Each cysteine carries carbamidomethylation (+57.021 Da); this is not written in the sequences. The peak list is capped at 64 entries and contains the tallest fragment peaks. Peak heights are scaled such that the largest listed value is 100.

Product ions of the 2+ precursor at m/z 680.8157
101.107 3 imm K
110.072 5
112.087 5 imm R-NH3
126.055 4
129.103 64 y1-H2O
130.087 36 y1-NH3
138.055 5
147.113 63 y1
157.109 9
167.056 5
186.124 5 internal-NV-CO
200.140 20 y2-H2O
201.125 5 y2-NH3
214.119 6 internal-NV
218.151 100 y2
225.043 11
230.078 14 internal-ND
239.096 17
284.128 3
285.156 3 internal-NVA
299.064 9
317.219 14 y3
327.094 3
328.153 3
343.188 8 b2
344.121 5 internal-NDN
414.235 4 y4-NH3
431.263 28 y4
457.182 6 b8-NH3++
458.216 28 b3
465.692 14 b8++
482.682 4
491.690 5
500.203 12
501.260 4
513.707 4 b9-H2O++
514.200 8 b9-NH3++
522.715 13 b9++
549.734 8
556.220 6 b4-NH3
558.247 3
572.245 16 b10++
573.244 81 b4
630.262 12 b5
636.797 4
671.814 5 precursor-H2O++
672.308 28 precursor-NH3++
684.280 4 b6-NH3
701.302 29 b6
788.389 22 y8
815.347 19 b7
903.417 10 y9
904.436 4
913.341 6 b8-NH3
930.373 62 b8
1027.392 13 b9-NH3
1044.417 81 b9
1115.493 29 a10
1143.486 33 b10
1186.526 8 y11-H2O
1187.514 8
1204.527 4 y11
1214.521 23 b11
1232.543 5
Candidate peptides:
1. RWDDGANDNVAK - 99%
Chemical formula: C56H85N19O21
Precursor mass error: +0.1 ppm
Bonds covered: 11 of 11
Precursor neutral mass: 1359.617 Da
Order not fixed by the main ion series: none

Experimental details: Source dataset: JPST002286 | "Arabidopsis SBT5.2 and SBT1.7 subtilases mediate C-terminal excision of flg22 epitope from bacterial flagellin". Conditions of this sample: organism: Arabidopsis thaliana; strain: Columbia; material: submerged culture medium; genotype: wild type; medium: B5 liquid medium with 1% sucrose; extract: Lys-C/trypsin digest. Enzyme used for proteolysis: trypsin. MS instrument: Q Exactive | fragmentation: HCD.